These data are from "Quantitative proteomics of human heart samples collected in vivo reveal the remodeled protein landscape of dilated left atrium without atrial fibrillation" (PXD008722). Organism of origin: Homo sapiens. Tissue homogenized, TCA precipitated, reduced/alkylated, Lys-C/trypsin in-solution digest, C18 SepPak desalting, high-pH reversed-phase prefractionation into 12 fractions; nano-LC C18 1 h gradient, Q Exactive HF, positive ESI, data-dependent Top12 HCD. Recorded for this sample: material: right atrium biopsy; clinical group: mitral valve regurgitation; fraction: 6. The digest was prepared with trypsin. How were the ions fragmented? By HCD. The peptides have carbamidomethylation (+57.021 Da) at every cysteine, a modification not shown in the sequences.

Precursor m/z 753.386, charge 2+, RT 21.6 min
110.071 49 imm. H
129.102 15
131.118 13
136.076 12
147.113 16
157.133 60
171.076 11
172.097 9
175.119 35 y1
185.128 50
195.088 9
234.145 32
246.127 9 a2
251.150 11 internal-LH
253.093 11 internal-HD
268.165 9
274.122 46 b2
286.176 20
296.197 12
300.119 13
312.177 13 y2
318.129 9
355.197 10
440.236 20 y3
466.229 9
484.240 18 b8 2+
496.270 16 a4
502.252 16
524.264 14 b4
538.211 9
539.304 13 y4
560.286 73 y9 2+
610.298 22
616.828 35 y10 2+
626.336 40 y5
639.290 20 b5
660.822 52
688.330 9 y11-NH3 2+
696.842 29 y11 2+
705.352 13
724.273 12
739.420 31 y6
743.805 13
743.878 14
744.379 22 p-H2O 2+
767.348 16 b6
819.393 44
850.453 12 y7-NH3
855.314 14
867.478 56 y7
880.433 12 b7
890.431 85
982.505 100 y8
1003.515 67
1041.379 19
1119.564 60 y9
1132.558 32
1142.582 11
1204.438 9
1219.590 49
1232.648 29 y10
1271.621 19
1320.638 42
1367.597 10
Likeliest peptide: LCLHDQLSVQHR (0.99)
Molecular formula: C63H104N22O19S | Share of listed intensity explained: 48% | Cleavages seen: 11 of 11 | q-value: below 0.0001 | Protein: Protein unc-45 homolog B (UNC45B, Q8IWX7) | Location: 856-867 | Neutral mass: 1504.757 Da | Order not fixed by the main ion series: none